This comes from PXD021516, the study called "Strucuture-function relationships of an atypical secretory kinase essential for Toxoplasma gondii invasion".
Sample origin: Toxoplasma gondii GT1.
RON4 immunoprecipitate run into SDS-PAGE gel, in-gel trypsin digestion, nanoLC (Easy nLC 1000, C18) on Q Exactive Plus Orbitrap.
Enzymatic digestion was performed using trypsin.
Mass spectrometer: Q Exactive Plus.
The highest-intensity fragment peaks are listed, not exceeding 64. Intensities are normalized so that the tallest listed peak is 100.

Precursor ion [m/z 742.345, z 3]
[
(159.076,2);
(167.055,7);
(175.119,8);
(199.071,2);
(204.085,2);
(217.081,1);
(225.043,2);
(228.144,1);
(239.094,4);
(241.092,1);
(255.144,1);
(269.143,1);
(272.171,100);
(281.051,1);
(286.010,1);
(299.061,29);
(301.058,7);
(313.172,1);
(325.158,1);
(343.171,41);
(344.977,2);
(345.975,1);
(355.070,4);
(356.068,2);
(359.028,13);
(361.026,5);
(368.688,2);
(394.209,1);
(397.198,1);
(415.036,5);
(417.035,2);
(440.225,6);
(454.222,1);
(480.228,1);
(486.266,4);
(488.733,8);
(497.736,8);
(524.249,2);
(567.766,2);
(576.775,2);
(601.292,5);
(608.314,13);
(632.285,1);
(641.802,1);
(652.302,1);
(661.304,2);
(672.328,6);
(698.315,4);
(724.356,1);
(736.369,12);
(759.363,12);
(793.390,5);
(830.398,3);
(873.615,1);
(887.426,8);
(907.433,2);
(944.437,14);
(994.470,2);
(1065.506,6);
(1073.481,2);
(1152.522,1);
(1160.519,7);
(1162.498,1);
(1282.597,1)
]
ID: RADPPAQGNSASEGGASADVDPR
Match probability: 99%
Next best: none
Modified residues: none | Formula: C88H141N31O37 | Theoretical neutral mass: 2224.0105 Da | Intensity explained: 75% | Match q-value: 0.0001 | From protein: Bacterial surface antigen (D15) domain-containing protein (TGGT1_205570, S7UU30) | Taxon: Toxoplasma gondii | Precursor neutral mass: 2224.013 Da
Annotated peaks: 175.119 [y1]; 272.171 [y2]; 486.266 [y4]; 601.292 [y5]; 672.328 [y6]; 759.363 [y7]; 830.398 [y8]; 887.426 [y9]; 944.437 [y10]; 1073.481 [y11]; 1160.519 [y12]; 228.144 [b2]; 343.171 [b3]; 440.225 [b4]; 269.143 [b5 2+]; 608.314 [b6]; 736.369 [b7]; 368.688 [b7 2+]; 793.390 [b8]; 397.198 [b8 2+]; 907.433 [b9]; 454.222 [b9 2+]; 994.470 [b10]; 497.736 [b10 2+]; 1065.506 [b11]; 1152.522 [b12]; 576.775 [b12 2+]; 698.315 [b15 2+]; 255.144 [y2-NH3]; 325.158 [b3-H2O]; 488.733 [b10-H2O 2+]; 524.249 [b11-H2O 2+]; 567.766 [b12-H2O 2+]; 632.285 [b13-H2O 2+]; 159.076 [internal SA]; 199.071 [internal SE-H2O]; 217.081 [internal SE]; 394.209 [internal PPAQ]